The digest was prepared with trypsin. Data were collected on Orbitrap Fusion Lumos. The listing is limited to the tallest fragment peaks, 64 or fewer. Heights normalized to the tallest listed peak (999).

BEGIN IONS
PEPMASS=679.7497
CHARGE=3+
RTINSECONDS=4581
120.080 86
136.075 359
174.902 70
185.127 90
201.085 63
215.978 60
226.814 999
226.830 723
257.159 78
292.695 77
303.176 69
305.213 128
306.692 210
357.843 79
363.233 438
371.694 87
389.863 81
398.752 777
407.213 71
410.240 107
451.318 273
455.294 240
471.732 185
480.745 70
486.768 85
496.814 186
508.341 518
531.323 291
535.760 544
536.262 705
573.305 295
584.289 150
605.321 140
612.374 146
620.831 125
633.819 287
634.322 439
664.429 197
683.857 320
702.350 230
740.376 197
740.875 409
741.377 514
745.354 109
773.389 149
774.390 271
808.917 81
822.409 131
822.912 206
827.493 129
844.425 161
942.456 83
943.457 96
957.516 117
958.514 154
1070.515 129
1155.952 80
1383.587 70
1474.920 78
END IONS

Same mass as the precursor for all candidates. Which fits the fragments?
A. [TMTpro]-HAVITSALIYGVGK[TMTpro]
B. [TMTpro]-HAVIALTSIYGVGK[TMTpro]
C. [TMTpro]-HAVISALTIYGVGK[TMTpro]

Answer: B, [TMTpro]-HAVIALTSIYGVGK[TMTpro]. b and y ion matches: 8 for A, 10 for B and 8 for C.

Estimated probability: 0.99
Peak labels: y1 451.318, y2 508.341, y4 664.429, y5 827.493, b2(2+) 257.159, b3 612.374, b3(2+) 306.692, b4(2+) 363.233, b5(2+) 398.752, b6(2+) 455.294, b7-18(2+) 496.814, imm. Y 136.075, tag ion 305.213
Likely also present: [TMTpro]-NADHAEQPVVNYLLAAEAAQQR (4+, m/z 678.86): y2 303.176, y5 573.305, b3 605.321, y6 702.350, y7 773.389, y8 844.425, b6 942.456, b7 1070.515